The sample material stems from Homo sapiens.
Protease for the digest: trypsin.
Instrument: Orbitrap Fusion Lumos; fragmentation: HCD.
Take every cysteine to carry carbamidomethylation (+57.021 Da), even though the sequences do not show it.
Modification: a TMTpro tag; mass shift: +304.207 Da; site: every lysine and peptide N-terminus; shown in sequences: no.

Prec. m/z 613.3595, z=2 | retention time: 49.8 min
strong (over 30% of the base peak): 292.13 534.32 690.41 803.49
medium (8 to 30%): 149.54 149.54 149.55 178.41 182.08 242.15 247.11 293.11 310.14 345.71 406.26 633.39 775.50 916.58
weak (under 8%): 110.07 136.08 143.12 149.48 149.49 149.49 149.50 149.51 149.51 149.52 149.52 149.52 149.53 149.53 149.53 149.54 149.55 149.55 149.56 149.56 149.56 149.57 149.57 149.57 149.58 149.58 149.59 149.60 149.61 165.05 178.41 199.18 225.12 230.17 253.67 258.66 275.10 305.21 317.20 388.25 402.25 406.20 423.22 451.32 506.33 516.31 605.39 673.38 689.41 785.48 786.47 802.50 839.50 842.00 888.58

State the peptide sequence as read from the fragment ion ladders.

Precursor record: m/z 613.3595 | charge 2+ | neutral mass 1224.704 Da.

In the y series, reading runs from the C-terminus and begins at water plus a proton (19.018):
y1 182.08: +163.06 = Y
y2 310.14: +128.06 = Q
y3 423.22: +113.08 = L/I
Step from the final y ion to the whole peptide (MH+): 802.49 = an open gap

Start at 1.007 (a proton) and follow the b series from the N-terminus:
b1 406.26: +405.25 = T with the terminal +304.21
b2 534.32: +128.06 = Q
b3 633.39: +99.07 = V
b4 690.41: +57.02 = G
b5 803.49: +113.08 = L/I
b6 916.58: +113.09 = L/I
What remains between the final b ion and the whole peptide (MH+, less water)? 291.12 = a gap, perhaps Q + Y

The spectrum matches TQVGLIQY, whose calculated mass is 1224.704 Da. The ladders do not distinguish L from I.

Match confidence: 0.99
Labelled peaks: 690.41 b4 | 803.49 b5 | 292.13 y2-H2O | 534.32 b2 | 293.11 y2-NH3 | 775.50 a5 | 916.58 b6 | 633.39 b3 | 242.15 internal IQ | 310.14 y2 | 182.08 y1 | 406.26 b1 | 605.39 a3 | 888.58 a6 | 136.08 immonium Y | 786.47 b5-NH3 | 516.31 b2-H2O | 305.21 cleaved tag | 506.33 a2 | 673.38 b4-NH3 | 423.22 y3 | 406.20 y3-NH3 | 785.48 b5-H2O